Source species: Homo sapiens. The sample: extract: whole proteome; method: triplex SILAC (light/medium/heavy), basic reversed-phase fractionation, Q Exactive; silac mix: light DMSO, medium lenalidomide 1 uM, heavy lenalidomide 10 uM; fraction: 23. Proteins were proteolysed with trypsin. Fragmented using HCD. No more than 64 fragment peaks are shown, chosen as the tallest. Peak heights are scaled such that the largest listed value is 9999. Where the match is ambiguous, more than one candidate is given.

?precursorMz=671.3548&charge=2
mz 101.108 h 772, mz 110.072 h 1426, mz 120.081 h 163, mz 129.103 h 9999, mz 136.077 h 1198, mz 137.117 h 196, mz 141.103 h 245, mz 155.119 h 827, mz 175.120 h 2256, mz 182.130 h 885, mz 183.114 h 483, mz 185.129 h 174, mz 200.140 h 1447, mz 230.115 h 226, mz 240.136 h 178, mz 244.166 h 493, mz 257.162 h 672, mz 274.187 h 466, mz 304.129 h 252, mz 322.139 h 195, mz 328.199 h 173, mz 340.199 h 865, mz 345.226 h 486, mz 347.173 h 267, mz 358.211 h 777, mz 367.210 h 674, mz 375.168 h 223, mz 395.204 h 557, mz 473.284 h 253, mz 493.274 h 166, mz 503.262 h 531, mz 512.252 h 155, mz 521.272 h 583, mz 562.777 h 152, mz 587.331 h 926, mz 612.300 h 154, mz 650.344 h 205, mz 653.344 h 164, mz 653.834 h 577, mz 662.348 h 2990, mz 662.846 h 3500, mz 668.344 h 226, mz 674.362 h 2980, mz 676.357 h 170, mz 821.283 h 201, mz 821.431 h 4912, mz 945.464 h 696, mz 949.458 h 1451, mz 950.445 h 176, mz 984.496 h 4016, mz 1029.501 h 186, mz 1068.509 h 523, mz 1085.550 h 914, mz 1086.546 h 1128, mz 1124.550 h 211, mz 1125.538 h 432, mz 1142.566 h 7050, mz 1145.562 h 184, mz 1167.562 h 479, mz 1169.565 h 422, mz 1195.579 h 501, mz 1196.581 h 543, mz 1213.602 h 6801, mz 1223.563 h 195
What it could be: {"KAGTYFSNQAVR": "very high"}
PTMs: none | Explained intensity: 70% | Bond coverage: 11 of 11 | Stretches of unproven order: none
Peaks accounted for:
101.108 a1
120.081 imm. F
136.077 imm. Y
175.120 y1
182.130 b2-H2O
183.114 b2-NH3
200.140 b2
230.115 int. AGT
240.136 b3-NH3
257.162 b3
274.187 y2
304.129 int. GTY-H2O
322.139 int. GTY
328.199 y3-NH3
340.199 b4-H2O
345.226 y3
358.211 b4
473.284 y4
503.262 b5-H2O
521.272 b5
562.777 y10-H2O 2+
587.331 y5
662.348 p-H2O 2+
662.846 p-H2O 2+ iso1
668.344 b6
674.362 y6
821.431 y7
984.496 y8
1068.509 b10
1085.550 y9
1086.546 y9 iso1
1124.550 y10-H2O
1125.538 y10-NH3
1142.566 y10
1196.581 y11-NH3
1213.602 y11